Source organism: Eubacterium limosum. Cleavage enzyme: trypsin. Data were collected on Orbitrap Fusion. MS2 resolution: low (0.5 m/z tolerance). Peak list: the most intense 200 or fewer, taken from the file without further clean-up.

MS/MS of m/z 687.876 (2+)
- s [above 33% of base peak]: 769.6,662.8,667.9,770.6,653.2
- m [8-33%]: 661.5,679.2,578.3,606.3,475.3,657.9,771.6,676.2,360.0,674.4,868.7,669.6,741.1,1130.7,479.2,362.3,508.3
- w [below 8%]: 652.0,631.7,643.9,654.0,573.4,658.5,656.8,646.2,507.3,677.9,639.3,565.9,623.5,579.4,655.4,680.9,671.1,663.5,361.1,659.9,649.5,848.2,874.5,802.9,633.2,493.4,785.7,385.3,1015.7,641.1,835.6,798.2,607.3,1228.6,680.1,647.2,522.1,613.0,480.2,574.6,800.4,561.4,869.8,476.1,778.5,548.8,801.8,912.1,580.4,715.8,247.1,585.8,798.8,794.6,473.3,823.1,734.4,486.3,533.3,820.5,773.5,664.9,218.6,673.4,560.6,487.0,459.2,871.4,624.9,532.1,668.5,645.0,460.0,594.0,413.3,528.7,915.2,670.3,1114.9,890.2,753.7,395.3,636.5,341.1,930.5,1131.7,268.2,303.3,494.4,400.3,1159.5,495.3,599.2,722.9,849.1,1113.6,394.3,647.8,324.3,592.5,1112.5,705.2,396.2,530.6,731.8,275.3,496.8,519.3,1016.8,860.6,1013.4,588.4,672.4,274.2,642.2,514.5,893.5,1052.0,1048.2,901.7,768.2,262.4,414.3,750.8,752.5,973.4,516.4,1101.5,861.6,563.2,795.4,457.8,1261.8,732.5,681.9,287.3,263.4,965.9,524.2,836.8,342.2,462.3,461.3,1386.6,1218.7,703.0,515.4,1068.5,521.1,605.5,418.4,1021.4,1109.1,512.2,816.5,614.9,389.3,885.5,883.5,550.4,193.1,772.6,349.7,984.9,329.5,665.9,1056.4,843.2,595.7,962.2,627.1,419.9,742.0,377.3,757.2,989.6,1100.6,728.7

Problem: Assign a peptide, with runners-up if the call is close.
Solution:
* LMDFVPVSPNKK | 0.99

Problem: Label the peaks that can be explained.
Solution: y4+ at 486.3, y5+ +S at 573.4, y7+ +PV at 769.6, y8+ +V at 868.7, y9+ +F at 1015.7, y9++ at 508.3, y10+ +D at 1130.7, b3+ +LMD at 360.0, b4+ +F at 507.3, b5+ +V at 606.3, b11+ at 1228.6, a4+ at 479.2, a5+ at 578.3, parent-H2O++ at 679.2, b5+ isotope at 607.3, y7+ isotope at 770.6, y8+ isotope at 869.8, y9+ isotope at 1016.8, y10+ isotope at 1131.7

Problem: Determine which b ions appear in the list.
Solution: b3, b4, b5 and b11.

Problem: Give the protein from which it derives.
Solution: Isoleucine--tRNA ligase (ileS, A0AAC9W1N0), residues 288 to 299.